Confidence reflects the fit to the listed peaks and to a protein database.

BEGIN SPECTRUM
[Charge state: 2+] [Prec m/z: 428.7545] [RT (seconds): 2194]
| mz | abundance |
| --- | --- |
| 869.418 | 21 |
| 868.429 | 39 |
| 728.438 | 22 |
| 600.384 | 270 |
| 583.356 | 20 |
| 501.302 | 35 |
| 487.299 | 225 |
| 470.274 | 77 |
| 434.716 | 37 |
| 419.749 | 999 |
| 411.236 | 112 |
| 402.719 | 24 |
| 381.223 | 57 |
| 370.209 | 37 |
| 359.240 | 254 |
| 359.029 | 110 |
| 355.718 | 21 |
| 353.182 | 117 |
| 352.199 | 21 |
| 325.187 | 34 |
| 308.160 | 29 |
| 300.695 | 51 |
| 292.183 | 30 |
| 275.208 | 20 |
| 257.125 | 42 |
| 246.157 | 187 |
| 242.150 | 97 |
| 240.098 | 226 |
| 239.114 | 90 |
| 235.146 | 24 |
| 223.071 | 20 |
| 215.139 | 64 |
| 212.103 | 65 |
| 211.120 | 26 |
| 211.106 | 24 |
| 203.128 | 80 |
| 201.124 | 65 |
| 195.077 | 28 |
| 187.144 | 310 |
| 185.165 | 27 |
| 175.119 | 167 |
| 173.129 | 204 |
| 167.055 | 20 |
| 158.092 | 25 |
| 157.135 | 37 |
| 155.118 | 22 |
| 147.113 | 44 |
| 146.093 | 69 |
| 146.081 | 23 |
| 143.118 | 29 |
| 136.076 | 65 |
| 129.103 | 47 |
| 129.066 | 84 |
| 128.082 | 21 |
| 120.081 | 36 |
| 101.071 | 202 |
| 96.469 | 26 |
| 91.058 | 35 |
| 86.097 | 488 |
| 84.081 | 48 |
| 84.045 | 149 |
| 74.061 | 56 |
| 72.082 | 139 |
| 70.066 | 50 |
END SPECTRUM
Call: QQLQLAR
Posterior probability: 85%
Could also be: QQLQIAR (confidence 10%)
The I/L forms fit the peaks equally well.
Theoretical neutral mass: 855.4926 Da
Precursor mass error: +2.1 ppm
Cleavages seen: 6 of 6
Neutral mass: 855.494 Da
Order taken from the database: none
Labelled peaks, assuming the first:
84.045	Imm-Q-NH3
86.097	Imm-L/I
101.071	a(1)
158.092	y(1)-NH3
175.119	y(1)
239.114	b(2)-H2O
240.098	b(2)-NH3
242.150	int. QL
246.157	y(2)
257.125	b(2)
292.183	y(5)-NH3^2
300.695	y(5)^2
352.199	b(3)-H2O
353.182	b(3)-NH3
359.240	y(3)
370.209	b(3)
419.749	precursor-H2O^2
470.274	y(4)-NH3
487.299	y(4)
583.356	y(5)-NH3
600.384	y(5)
728.438	y(6)

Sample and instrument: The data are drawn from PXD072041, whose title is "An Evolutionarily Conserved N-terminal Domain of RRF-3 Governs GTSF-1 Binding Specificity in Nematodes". Species listed for the study: Caenorhabditis briggsae and Pristionchus pacificus. Conditions of this sample: material: whole animals (gravid adults); genotype: wild type; treatment: IgG control (rabbit IgG); time: adult; extract: immunoprecipitation. The digest was prepared with trypsin. Data were collected with HCD fragmentation on Q Exactive Plus.